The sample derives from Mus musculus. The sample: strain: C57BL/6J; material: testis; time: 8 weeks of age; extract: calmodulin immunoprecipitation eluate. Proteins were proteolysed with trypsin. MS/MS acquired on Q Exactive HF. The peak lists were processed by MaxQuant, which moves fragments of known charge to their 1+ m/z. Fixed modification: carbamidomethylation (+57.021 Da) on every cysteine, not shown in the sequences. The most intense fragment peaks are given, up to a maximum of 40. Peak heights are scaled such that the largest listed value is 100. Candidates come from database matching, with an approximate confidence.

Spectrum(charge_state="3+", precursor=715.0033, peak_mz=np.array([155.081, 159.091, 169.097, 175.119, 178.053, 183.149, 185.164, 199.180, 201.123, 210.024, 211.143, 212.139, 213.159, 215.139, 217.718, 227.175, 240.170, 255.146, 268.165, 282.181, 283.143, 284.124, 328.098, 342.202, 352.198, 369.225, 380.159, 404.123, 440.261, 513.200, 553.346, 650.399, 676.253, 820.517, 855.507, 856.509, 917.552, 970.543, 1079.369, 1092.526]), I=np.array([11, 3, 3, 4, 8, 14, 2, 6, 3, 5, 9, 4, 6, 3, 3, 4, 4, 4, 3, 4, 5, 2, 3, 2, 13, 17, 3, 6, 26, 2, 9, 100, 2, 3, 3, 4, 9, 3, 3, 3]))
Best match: YFSYDCGADFPGIPLAPPR
P(correct): 0.99
PTMs: only the fixed ones | Elemental formula: C100H139N23O28S | Monoisotopic mass: 2141.9881 Da | Explained intensity: 77% | Cleavages seen: 8 of 18 | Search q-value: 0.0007 | From protein: Laminin subunit beta-2 (Lamb2, Q61292) | Protein positions: 180-198 | Neutral mass: 2141.988 Da
Fragment assignments: {"175.119": "y1", "369.225": "y3", "440.261": "y4", "553.346": "y5", "650.399": "y6", "917.552": "y9", "676.253": "b5", "1079.369": "b9", "255.146": "y2-NH3", "352.198": "y3-NH3", "380.159": "b3-H2O", "283.143": "a2", "155.081": "internal PG", "169.097": "internal AP", "183.149": "internal IP-CO", "211.143": "internal IP", "268.165": "internal PGI", "282.181": "internal PLA", "404.123": "internal DCGA", "513.200": "internal FSYD"}